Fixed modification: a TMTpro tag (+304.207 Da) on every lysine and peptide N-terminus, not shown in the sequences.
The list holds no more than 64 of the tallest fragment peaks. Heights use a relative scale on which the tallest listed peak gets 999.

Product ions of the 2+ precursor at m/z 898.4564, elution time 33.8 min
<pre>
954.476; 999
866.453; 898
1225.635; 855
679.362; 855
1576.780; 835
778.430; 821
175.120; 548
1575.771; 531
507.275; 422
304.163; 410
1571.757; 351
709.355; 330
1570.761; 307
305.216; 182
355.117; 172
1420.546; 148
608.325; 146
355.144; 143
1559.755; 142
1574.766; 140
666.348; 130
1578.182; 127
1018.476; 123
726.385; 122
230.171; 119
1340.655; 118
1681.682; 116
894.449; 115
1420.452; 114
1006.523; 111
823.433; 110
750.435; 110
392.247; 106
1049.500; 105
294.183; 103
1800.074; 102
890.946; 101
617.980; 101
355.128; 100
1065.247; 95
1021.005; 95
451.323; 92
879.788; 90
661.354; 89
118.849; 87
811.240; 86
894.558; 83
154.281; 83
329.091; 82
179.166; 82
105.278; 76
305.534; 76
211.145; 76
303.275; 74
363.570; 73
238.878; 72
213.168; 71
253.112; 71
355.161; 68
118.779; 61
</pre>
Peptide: SDTAVPMPLM[Oxidation]EER, fairly confident, 85% or SDTAVPM[Oxidation]PLMEER, doubtful, 10%
Elemental formula: C69[13C]7H127N17[15N]2O26S2 | Precursor mass error: +9.2 ppm | Matched intensity: 53% | Neutral mass: 1794.898 Da | Order not shown by the fragments: P6-M7, P8-E11
Peaks accounted for (first sequence):
y1	175.120
y2	304.163
cleaved tag	305.216
b1	392.247
b2	507.275
b3	608.325
b4-H2O	661.354
b4	679.362
y6-CH4SO	726.385
a5	750.435
b5	778.430
precursor-CH4SO++	866.453
y8-CH4SO	954.476
b7	1006.523
y8	1018.476
y11-CH4SO	1225.635
y12-CH4SO	1340.655

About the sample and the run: Taxon: Mus musculus. The sample: run type: fraction series; material: white adipose tissue; fraction: basic pH reverse phase fraction 19. Digestion: trypsin. The instrument in this experiment was Q Exactive HF; ions were fragmented by HCD.